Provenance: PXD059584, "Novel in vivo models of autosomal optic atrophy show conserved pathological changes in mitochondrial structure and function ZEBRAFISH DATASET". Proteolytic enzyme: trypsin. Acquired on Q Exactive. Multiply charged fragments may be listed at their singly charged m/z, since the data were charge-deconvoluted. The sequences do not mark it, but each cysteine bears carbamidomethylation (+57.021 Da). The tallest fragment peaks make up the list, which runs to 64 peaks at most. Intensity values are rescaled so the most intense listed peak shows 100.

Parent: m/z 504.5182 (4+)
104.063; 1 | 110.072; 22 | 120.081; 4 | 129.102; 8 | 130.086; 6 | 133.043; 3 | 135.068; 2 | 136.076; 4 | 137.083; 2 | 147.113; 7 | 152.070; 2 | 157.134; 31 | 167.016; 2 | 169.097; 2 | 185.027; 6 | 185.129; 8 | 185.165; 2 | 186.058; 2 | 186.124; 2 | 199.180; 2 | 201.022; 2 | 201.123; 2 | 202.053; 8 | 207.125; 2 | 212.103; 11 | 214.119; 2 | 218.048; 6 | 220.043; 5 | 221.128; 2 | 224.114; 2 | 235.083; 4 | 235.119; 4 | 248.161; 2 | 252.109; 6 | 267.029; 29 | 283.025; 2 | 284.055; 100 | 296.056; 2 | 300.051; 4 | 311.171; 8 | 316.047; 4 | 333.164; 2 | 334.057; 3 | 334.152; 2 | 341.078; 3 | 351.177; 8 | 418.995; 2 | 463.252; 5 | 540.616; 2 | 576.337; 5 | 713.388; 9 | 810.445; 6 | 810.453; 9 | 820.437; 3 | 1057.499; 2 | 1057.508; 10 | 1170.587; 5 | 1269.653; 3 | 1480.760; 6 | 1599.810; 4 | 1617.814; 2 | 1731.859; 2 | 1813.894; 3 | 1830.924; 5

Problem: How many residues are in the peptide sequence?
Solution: A total of 19 residues.

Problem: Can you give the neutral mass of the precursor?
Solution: The expression (m/z − 1.00728) × 4 evaluates to 2014.044 Da.

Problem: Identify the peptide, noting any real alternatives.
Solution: ALVNHPNVISCPHLGASTK (99%)

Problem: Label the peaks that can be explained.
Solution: 157.13: a2, 110.07: imm H, 1057.51: y10, 713.39: y7, 311.17: int(PNV), 351.18: int(VNH), 129.10: y1-H2O, 185.13: b2, 147.11: y1, 130.09: y1-NH3, 1480.76: y14, 810.45: y8, 463.25: y5, 1170.59: y11, 576.34: y6, 1830.92: y17, 1599.81: y15-H2O, 1813.89: y17-NH3, 133.04: imm C(cam), 1269.65: y12, 1617.81: y15, 1731.86: y16, 248.16: y2

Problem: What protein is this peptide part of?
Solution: D-3-phosphoglycerate dehydrogenase (phgdh, F1QEY8), residues 271 to 289.

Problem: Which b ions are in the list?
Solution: b2.

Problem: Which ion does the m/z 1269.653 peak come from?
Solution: The ion y12 gives the peak at m/z 1269.653; it corresponds to the last 12 residues (VISCPHLGASTK), charge 1+.

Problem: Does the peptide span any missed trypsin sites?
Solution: No missed cleavages.